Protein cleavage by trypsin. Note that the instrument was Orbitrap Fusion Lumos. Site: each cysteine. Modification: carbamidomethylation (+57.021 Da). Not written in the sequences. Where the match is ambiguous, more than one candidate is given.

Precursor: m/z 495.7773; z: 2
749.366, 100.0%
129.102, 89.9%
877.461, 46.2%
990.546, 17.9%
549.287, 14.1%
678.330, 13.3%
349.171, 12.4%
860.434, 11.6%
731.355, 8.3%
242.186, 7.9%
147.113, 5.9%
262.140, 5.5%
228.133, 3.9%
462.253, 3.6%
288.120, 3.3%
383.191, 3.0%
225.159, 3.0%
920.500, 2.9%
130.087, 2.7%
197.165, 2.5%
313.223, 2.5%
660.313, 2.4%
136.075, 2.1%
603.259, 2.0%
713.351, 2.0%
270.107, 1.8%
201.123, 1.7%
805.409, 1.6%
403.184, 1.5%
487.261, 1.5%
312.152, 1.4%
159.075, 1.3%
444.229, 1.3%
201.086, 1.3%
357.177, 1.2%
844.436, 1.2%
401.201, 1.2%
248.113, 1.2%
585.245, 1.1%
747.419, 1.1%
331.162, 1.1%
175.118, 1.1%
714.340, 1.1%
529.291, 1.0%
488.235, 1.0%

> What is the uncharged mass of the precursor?
Neutral mass: 989.540 Da; formula: (m/z − 1.00728) × 2.

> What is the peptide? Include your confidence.
LKAESLSDK (almost certain)

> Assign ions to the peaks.
* 147.113 = y1
* 262.140 = y2
* 349.171 = y3
* 462.253 = y4
* 549.287 = y5
* 678.330 = y6
* 749.366 = y7
* 877.461 = y8
* 242.186 = b2
* 313.223 = b3
* 844.436 = b8
* 129.102 = y1-H2O
* 130.087 = y1-NH3
* 331.162 = y3-H2O
* 660.313 = y6-H2O
* 731.355 = y7-H2O
* 860.434 = y8-NH3
* 225.159 = b2-NH3
* 487.261 = precursor-NH3(2+)
* 990.546 = precursor
* 201.086 = internal AE
* 201.123 = internal SL
* 270.107 = internal AES-H2O
* 288.120 = internal AES
* 401.201 = internal AESL
* 403.184 = internal SLSD

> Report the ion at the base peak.
The peak at m/z 749.366 belongs to y7, i.e. the last 7 residues (AESLSDK), charge 1+.

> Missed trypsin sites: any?
Yes, 1: after K2.

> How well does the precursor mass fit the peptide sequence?
m/z (calc) = 495.7769; error = +0.7 ppm.